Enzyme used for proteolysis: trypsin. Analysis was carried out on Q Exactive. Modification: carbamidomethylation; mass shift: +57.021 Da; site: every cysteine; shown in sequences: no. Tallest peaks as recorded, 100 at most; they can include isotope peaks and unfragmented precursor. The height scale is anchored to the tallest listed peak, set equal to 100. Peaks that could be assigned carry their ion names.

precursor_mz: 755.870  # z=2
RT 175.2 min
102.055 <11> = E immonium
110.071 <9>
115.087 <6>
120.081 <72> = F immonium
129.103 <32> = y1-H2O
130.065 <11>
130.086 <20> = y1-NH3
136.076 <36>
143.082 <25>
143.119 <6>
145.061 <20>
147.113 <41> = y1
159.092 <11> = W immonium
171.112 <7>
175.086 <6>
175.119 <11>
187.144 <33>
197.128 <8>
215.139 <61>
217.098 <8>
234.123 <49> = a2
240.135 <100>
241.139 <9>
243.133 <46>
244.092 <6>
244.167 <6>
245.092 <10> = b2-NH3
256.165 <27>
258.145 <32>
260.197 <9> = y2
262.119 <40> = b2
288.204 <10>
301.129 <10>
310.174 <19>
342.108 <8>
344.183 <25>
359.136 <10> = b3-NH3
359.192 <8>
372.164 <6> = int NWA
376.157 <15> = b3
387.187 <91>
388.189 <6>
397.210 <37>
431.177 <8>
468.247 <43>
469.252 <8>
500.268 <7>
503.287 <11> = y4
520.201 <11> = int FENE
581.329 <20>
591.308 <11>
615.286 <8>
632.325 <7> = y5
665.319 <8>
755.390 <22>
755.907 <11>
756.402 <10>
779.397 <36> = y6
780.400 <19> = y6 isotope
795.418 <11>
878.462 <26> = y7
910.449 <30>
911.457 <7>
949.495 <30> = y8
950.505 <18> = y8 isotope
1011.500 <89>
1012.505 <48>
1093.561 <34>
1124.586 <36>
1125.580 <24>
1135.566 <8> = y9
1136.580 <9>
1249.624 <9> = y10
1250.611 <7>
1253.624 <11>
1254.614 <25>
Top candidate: NFNWAVFENELK, 0.99
Elemental formula: C71H99N17O20
Matched intensity: 30%
Bond coverage: 9 of 11
Observed mass: 1509.725 Da
Order not fixed by the main ion series: N1-F2, N9-E10